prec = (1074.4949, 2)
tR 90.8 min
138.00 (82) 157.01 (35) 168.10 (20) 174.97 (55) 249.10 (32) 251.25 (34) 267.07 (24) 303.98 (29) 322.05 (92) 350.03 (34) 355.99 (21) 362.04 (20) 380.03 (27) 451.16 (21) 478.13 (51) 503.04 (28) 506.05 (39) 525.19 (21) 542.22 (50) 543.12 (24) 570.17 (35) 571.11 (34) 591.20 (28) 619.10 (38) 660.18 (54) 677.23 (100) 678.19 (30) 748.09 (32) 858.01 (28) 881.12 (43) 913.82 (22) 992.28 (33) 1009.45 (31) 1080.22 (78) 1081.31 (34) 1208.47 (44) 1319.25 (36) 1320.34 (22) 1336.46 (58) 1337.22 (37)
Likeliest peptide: GVM[+15.9949]EHLEQQAQGFPEEFR
Est. probability: 99%
Other possibilities: none
Modifications: oxidation on M3
Chemical formula: C93H138N26O31S
Precursor mass error: +0.5 ppm
Cleavages seen: 11 of 17
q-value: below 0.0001
Source protein: Spectrin beta chain, erythrocytic (SPTB, P11277)
Measured neutral mass: 2146.975 Da
Stretches of unproven order: G1-V2, E4-H5, L6-E7, Q11-F13, P14-E15
Peaks accounted for: {"677.23": "y5", "322.05": "y2", "1080.22": "y9", "1336.46": "y11", "174.97": "y1", "1208.47": "y10", "157.01": "b2", "570.17": "b5", "1081.31": "y9 iso1", "1009.45": "y8", "678.19": "y5 iso1", "303.98": "b3", "913.82": "b16++ or y15-H2O++", "451.16": "y3"}

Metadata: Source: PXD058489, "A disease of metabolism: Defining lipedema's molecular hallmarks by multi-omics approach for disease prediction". Source species: Homo sapiens. Recorded for this sample: run type: fraction series; material: subcutaneous adipose tissue; fraction: gel slice 1. The proteins underwent trypsin digestion. Run on Orbitrap Fusion Lumos. Expect fragment mass errors of up to 0.5 m/z.